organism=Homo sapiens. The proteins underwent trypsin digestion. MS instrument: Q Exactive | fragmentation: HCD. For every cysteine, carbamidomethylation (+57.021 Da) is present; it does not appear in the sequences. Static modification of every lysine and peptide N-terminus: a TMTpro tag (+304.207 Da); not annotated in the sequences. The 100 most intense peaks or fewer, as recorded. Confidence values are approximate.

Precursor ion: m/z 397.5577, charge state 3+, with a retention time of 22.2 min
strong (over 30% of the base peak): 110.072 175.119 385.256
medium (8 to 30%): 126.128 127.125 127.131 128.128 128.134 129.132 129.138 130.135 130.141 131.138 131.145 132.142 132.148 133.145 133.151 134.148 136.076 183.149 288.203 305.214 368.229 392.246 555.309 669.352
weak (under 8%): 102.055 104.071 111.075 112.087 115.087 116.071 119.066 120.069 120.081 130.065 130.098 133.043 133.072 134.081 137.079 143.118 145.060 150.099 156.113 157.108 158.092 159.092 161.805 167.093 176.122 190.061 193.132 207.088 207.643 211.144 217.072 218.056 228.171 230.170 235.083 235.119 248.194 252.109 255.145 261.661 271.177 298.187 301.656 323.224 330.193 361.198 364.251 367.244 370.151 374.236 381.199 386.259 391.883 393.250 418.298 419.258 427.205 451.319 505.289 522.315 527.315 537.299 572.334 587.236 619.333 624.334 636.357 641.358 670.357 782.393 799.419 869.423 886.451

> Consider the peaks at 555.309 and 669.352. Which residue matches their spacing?
They sit 114.043 apart, and that matches asparagine (N) (residue mass 114.043).

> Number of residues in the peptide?
7 amino acid residues.

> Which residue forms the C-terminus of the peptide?
R (arginine).

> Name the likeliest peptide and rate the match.
SYNHPIR (0.99)

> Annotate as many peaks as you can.
110.072 immonium H, 385.256 y(3), 175.119 y(1), 128.128 tag reporter, 130.135 tag reporter, 136.076 immonium Y, 127.125 tag reporter, 129.132 tag reporter, 132.148 tag reporter, 392.246 b(1), 130.141 tag reporter, 183.149 internal PI-CO, 669.352 b(3), 131.138 tag reporter, 128.134 tag reporter, 129.138 tag reporter, 127.131 tag reporter, 132.142 tag reporter, 126.128 tag reporter, 131.145 tag reporter, 368.229 y(3)-NH3, 555.309 b(2), 288.203 y(2), 305.214 cleaved tag, 134.148 tag reporter, 133.145 tag reporter, 133.151 tag reporter, 158.092 y(1)-NH3, 386.259 y(3) M+1, 641.358 a(3), 522.315 y(4), 527.315 a(2), 636.357 y(5), 211.144 internal PI, 112.087 immonium R-NH3, 271.177 y(2)-NH3, 367.244 y(3)-H2O, 364.251 a(1), 799.419 y(6), 111.075 immonium H M+1, 193.132 y(3)++, 537.299 b(2)-H2O, 252.109 internal NH, 782.393 y(6)-NH3, 235.119 internal HP, 670.357 b(3) M+1, 261.661 y(4)++, 393.250 b(1) M+1, 176.122 y(1) M+1, 391.883 parent-NH3+++, 137.079 immonium Y M+1, 619.333 y(5)-NH3, 505.289 y(4)-NH3, 157.108 y(1)-H2O

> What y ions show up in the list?
y1, y2, y3, y4, y5 and y6.

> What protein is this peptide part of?
NAD kinase (NADK, O95544), residues 33 to 39.

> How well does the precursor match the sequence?
theoretical_mz=397.5582; error=-1.3 ppm.